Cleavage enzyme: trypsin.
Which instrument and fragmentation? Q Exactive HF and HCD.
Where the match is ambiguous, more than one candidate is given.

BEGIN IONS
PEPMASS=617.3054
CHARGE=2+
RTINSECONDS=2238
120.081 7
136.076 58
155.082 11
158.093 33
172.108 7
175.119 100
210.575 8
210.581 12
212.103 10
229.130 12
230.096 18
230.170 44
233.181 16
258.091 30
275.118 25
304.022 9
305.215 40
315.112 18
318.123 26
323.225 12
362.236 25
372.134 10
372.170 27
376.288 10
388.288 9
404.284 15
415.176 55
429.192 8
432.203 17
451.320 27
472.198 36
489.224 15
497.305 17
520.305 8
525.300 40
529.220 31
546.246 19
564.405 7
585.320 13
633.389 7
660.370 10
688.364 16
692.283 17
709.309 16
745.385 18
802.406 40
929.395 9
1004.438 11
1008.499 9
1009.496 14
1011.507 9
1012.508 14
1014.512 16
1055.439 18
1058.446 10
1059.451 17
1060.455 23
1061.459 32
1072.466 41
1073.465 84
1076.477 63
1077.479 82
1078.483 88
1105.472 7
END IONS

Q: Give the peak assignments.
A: 175.12 (y1); 432.20 (y3); 489.22 (y4); 546.25 (y5); 709.31 (y6); 362.24 (b1); 525.30 (b2); 688.36 (b3); 745.39 (b4); 802.41 (b5); 158.09 (y1-NH3); 318.12 (y2-NH3); 415.18 (y3-NH3); 472.20 (y4-NH3); 529.22 (y5-NH3); 692.28 (y6-NH3); 497.31 (a2); 660.37 (a3); 212.10 (int. GGP); 315.11 (int. GPC[Carbamidomethyl]); 372.13 (int. GGPC[Carbamidomethyl]); 136.08 (immonium Y); 305.22 (cleaved tag)

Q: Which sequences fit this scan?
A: [TMTpro]-GYYGGPC[Carbamidomethyl]R (99%)

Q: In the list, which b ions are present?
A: b1, b2, b3, b4 and b5.

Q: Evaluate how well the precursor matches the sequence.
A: The deviation from the calculated m/z of 617.3039 is +2.4 ppm.